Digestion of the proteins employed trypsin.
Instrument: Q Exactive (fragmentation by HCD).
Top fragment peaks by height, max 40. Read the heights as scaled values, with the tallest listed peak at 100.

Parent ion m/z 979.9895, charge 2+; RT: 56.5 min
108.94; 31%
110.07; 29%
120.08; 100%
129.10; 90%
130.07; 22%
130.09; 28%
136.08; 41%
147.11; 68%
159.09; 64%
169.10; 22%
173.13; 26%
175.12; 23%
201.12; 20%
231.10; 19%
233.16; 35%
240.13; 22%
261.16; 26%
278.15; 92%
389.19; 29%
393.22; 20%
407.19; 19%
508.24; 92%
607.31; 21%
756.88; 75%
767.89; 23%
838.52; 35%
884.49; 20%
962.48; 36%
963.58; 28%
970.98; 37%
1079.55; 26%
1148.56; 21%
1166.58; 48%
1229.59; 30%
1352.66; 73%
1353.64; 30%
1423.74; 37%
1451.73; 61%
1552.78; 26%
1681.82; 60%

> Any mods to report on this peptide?
No, none to report.

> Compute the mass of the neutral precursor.
By the relation M = (m/z − 1.00728) × 2, M is 1957.964 Da.

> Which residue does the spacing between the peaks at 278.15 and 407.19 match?
Gap 129.04: glutamate (E), residue mass 129.04.

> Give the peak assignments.
120.08 immonium F, 129.10 y1-H2O, 130.09 y1-NH3, 147.11 y1, 159.09 immonium W, 173.13 VT-CO internal, 201.12 VT internal, 231.10 TE internal, 233.16 a2, 261.16 b2, 278.15 y2, 389.19 y3-H2O, 407.19 y3, 508.24 y4, 607.31 y5, 756.88 y12++, 767.89 b13-H2O++, 970.98 precursor-H2O++, 1079.55 b9, 1148.56 b10-H2O, 1166.58 b10, 1352.66 b11, 1423.74 a12, 1451.73 b12, 1552.78 b13, 1681.82 b14

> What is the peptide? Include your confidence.
FLADFRDLTSWVTEMK (very strong, 99%)

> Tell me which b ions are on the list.
b2, b9, b10, b11, b12, b13 and b14.

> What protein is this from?
Spectrin alpha chain, non-erythrocytic 1 (SPTAN1, Q13813), residues 366 to 381.

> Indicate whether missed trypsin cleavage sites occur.
Cleavage did not occur after R6; the total is 1.

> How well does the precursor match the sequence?
The calculated value is m/z 979.9877, and the resulting error is +1.9 ppm.